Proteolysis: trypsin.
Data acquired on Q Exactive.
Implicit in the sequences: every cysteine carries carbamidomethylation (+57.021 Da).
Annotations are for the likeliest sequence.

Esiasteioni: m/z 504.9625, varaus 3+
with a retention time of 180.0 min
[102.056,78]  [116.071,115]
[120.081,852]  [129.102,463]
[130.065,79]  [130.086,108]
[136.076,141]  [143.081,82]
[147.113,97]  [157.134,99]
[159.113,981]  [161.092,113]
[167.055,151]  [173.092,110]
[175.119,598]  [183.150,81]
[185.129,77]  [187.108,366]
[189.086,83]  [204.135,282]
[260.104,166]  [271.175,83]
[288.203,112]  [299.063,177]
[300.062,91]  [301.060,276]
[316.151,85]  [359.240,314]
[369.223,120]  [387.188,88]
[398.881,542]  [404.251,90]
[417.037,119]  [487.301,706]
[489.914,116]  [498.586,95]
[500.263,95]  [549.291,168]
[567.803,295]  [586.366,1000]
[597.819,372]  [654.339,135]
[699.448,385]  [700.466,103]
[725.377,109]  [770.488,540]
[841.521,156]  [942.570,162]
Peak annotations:
- 175.119: y(1) +R
- 288.203: y(2) +I
- 359.240: y(3) +A
- 487.301: y(4) +Q
- 586.366: y(5) +V
- 699.448: y(6) +L
- 770.488: y(7) +A
- 841.521: y(8) +A
- 942.570: y(9) +T
- 187.108: b(2) +SV
- 316.151: b(3) +E
- 387.188: b(4) +A
- 271.175: y(2)-NH3
- 654.339: b(7)-H2O
- 725.377: b(8)-H2O
- 159.113: a(2)
- 143.081: internal AA
- 157.134: internal AL-CO
- 173.092: internal AT
- 185.129: internal AL
- 102.056: imm E
Peptide call: SVEALATAALVQAIR (near certain)
Modified residues: none | Calculated mass: 1511.8671 Da | Share of listed intensity explained: 54% | Backbone bonds with an ion: 12 of 14